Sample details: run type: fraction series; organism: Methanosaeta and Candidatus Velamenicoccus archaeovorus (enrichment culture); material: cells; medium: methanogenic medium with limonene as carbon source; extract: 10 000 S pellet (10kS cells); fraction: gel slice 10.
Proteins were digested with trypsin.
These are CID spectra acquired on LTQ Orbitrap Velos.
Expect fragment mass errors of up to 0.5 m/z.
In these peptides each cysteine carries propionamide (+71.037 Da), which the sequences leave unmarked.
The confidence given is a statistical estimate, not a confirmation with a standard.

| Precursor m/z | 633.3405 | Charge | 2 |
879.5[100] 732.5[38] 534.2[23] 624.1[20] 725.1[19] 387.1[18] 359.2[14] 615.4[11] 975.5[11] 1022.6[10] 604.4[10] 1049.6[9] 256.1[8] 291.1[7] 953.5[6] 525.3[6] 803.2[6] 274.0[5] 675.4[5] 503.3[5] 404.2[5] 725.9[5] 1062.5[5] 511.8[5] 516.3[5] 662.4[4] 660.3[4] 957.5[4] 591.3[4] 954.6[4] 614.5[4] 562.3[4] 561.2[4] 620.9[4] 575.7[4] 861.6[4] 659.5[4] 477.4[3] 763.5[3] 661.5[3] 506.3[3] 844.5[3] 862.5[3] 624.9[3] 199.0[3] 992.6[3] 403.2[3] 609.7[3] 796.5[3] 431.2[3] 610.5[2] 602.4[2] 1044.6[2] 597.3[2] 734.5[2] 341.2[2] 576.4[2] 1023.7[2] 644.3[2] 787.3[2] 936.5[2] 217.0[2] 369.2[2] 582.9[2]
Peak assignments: 291.1 y3, 404.2 y4, 503.3 y5, 604.4 y6, 675.4 y7, 732.5 y8, 879.5 y9, 992.6 y10, 1049.6 y11, 525.3 y11²⁺, 217.0 b2, 387.1 b4, 534.2 b5, 591.3 b6, 662.4 b7, 763.5 b8, 975.5 b10, 1062.5 b11, 861.6 y9-H2O, 199.0 b2-H2O, 256.1 b3-H2O, 369.2 b4-H2O, 516.3 b5-H2O, 644.3 b7-H2O, 844.5 b9-H2O, 957.5 b10-H2O, 1044.6 b11-H2O, 359.2 a4, 506.3 a5, 624.1 p-H2O²⁺
Best match: DTGIFGATVLSGK (near certain)
Modified residues: none | Formula: C56H92N14O19 | Monoisotopic mass: 1264.6663 Da | Explained intensity: 70% | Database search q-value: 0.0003 | Precursor neutral mass: 1264.666 Da | Order not fixed by the main ion series: D1-T2, G12-K13